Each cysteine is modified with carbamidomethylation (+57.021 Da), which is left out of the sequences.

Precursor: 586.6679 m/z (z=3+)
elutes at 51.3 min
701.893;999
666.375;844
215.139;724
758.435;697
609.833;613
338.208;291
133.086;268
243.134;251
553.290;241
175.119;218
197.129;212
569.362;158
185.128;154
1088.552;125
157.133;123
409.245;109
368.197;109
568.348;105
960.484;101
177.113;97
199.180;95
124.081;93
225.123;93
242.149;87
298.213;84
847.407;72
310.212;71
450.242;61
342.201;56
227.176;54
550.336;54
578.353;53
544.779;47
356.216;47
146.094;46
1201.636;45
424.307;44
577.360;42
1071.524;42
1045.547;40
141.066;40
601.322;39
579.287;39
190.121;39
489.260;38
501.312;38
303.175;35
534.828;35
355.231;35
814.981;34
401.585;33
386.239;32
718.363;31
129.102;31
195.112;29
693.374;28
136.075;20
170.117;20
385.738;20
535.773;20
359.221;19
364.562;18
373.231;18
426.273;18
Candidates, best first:
- ELLALIQLEREFQR (very strong)
Elemental formula: C79H132N22O23; Monoisotopic mass: 1756.9836 Da; Precursor error: -1.0 ppm; Matched intensity: 79%; Protein: Extracellular matrix protein 1 (ECM1, Q16610); Position in protein: 334-347; Order taken from the database: L8-E9
Annotated peaks: y1 = 175.119, y2 = 303.175, y3 = 450.242, y4 = 579.287, y5++ = 368.197, y7++ = 489.260, y8++ = 553.290, y9++ = 609.833, y10++ = 666.375, y11++ = 701.893, y12++ = 758.435, y13++ = 814.981, b2 = 243.134, b3 = 356.216, y5-NH3 = 718.363, y6-NH3 = 847.407, y7-NH3 = 960.484, y8-NH3 = 1088.552, y8-NH3++ = 544.779, y9-NH3 = 1201.636, y9-NH3++ = 601.322, y11-NH3++ = 693.374, b2-H2O = 225.123, b3-H2O = 338.208, b4-H2O = 409.245, a2 = 215.139, int. LA-CO = 157.133, int. LA = 185.128, int. LL-CO = 199.180, int. LL = 227.176, int. IQ = 242.149, int. LLA = 298.213, int. LIQ = 355.231, int. ALIQ = 426.273

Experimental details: This one is from Homo sapiens. The sample: strain: primary adipose-derived stem cells; medium: StemPro E8 serum- and albumin-free medium; time: 24 h preconditioning; method: nanoUPLC C18 reversed phase, Q Exactive Plus, positive mode, label-free. For digestion, trypsin was used. The technique used to fragment the peptides was HCD.